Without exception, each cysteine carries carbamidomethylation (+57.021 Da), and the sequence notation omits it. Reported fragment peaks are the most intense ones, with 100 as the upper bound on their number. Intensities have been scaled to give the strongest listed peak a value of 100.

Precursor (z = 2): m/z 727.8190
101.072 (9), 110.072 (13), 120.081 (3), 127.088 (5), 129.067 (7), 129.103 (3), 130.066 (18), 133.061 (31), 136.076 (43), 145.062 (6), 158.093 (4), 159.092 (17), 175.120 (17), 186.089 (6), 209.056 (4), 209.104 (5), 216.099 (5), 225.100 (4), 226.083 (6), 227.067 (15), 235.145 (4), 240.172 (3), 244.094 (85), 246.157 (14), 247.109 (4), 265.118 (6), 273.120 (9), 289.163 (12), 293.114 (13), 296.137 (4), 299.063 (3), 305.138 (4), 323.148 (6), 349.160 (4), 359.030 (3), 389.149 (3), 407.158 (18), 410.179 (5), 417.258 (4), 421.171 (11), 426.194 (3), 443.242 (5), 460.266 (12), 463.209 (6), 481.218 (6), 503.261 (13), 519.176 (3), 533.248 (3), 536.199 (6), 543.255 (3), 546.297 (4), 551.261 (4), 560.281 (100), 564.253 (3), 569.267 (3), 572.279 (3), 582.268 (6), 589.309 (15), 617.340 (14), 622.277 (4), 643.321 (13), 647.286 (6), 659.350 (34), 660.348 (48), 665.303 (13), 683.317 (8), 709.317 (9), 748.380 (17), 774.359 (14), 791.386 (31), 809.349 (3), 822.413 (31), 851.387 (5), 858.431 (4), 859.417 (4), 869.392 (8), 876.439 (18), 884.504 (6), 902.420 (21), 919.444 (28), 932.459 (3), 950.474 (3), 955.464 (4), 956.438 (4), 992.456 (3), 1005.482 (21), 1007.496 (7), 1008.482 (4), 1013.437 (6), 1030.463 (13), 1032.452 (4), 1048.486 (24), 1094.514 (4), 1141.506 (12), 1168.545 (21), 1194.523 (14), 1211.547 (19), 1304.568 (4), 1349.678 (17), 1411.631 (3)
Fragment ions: 175.120 y_1, 289.163 y_2, 460.266 y_3, 589.309 y_4, 660.348 y_5, 791.386 y_6, 919.444 y_7, 1048.486 y_8, 1211.547 y_9, 244.094 b_2, 407.158 b_3, 536.199 b_4, 158.093 y_1-NH3, 443.242 y_3-NH3, 572.279 y_4-NH3, 643.321 y_5-NH3, 774.359 y_6-NH3, 902.420 y_7-NH3, 1194.523 y_9-NH3, 226.083 b_2-H2O, 227.067 b_2-NH3, 389.149 b_3-H2O, 519.176 b_4-NH3, 216.099 a_2, 265.118 int(YE-CO), 293.114 int(YE), 421.171 int(QYE), 101.072 imm(Q), 136.076 imm(Y)
Top hit: DQYEQMAEK[+43.0058]NR
Estimated confidence: strong
Theoretical neutral mass: 1453.6256 Da
Mass error: -1.5 ppm
Share of listed intensity explained: 43%
From protein: Keratin, type I cytoskeletal 16 (KRT16, P08779)
Protein's organism: Homo sapiens

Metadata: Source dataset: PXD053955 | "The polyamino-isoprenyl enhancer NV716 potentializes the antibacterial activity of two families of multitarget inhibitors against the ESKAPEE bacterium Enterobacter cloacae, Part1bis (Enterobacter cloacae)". Sample from Enterobacter cloacae. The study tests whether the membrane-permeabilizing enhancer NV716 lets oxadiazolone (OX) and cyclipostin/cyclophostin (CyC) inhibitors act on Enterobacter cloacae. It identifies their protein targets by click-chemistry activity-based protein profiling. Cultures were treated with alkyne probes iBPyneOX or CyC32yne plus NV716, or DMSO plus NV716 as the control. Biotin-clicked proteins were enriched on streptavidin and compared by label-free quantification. Sample conditions: strain: ATCC 23355; material: cell lysate; extract: streptavidin enrichment of click-labelled proteins. Proteins were subjected to digestion with trypsin. Instrument used: Q Exactive Plus. Processing: isotope clusters collapsed and converted to charge 1; other peaks left as measured.